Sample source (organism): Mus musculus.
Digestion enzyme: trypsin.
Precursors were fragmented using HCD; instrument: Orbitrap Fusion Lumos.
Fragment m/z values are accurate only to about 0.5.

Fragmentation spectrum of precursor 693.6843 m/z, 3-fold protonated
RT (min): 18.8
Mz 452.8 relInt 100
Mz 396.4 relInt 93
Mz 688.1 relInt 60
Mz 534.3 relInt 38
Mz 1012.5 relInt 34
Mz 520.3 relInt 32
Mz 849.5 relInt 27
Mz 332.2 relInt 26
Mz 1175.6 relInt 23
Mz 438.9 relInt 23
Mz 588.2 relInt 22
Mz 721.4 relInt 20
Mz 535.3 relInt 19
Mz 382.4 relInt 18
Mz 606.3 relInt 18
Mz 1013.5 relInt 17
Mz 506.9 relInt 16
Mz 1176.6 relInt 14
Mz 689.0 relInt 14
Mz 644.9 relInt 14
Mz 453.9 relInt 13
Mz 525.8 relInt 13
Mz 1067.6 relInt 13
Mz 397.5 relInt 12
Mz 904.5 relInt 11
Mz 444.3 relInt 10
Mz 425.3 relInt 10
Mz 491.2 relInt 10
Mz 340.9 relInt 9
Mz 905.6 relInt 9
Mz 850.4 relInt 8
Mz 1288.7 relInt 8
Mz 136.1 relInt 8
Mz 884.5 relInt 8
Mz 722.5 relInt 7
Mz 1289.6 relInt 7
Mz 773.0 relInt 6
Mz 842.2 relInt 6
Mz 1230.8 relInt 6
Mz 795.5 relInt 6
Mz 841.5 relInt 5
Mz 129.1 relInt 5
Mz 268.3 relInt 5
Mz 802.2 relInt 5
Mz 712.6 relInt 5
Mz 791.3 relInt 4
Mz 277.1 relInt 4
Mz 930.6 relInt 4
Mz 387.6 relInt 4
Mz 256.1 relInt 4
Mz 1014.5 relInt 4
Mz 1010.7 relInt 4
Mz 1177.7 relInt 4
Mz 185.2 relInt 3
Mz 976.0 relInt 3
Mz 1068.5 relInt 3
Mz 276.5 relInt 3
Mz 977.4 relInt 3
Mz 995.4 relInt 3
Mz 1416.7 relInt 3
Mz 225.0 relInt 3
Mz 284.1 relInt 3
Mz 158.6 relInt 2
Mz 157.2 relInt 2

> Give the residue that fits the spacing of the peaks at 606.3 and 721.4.
Between the peaks lies a gap of 115.1, matching aspartate (D), for which the residue mass is 115.0.

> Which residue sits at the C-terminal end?
Lysine, i.e. K.

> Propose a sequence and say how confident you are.
RLQHQQLYYQDDSTRK
Chance of being right: 0.99

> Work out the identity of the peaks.
491.2: y(4), 606.3: y(5), 721.4: y(6), 849.5: y(7), 425.3: y(7)^2+, 1012.5: y(8), 506.9: y(8)^2+, 1175.6: y(9), 588.2: y(9)^2+, 1288.7: y(10), 644.9: y(10)^2+, 1416.7: y(11), 773.0: y(12)^2+, 841.5: y(13)^2+, 268.3: b(4)^2+, 332.2: b(5)^2+, 791.3: b(6), 396.4: b(6)^2+, 904.5: b(7), 452.8: b(7)^2+, 1067.6: b(8), 534.3: b(8)^2+, 1230.8: b(9), 995.4: y(8)-NH3, 525.8: b(8)-NH3^2+ or b(8)-H2O^2+, 688.1: precursor-H2O^3+, 136.1: Imm-Y, 722.5: y(6) M+1, 850.4: y(7) M+1, 1013.5: y(8) M+1, 1068.5: b(8) M+1, 1176.6: y(9) M+1, 1289.6: y(10) M+1

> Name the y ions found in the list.
y4, y5, y6, y7, y8, y9, y10, y11, y12 and y13.

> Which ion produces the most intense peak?
Assignment for m/z 452.8: b(7)^2+, i.e. the first 7 residues (RLQHQQL), charge 2+.

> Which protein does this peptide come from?
Plakophilin-4 (Pkp4, Q68FH0), residues 1107 to 1122.

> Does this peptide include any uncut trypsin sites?
The sequence shows 2: after R1 and R15.